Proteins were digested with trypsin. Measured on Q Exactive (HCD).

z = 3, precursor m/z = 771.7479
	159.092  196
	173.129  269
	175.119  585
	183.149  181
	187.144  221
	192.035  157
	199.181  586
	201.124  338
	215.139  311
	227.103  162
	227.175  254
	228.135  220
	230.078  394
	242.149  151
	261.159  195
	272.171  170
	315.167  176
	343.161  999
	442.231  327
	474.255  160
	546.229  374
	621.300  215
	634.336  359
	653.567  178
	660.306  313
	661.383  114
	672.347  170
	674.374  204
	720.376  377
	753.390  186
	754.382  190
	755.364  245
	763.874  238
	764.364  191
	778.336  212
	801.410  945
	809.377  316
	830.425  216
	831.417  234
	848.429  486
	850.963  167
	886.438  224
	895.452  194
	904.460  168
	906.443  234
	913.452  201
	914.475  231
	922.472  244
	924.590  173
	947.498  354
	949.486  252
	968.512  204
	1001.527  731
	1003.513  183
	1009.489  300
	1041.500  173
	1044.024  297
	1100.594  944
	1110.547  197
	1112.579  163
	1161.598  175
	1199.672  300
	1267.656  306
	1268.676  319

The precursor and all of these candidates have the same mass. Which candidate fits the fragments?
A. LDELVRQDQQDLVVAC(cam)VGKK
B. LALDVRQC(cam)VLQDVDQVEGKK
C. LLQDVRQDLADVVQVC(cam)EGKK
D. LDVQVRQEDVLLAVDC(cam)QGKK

C = LLQDVRQDLADVVQVC(cam)EGKK. Matches (b and y ions) = 1 for A, 1 for B, 13 for C and 2 for D.

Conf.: 99%
Fragment assignments: int. QDV at 343.161, y19++ at 1100.594, a2 at 199.181, y7 at 848.429, y6 at 720.376, b11++ at 634.336, y8 at 947.498, int. DVVQ at 442.231, b11 at 1267.656, y18++ at 1044.024, b2 at 227.175, y16++ at 922.472, y7-NH3 at 831.417, y7-H2O at 830.425, y5 at 621.300, b8 at 968.512, int. EGK at 315.167, y10 at 1161.598, y8++ at 474.255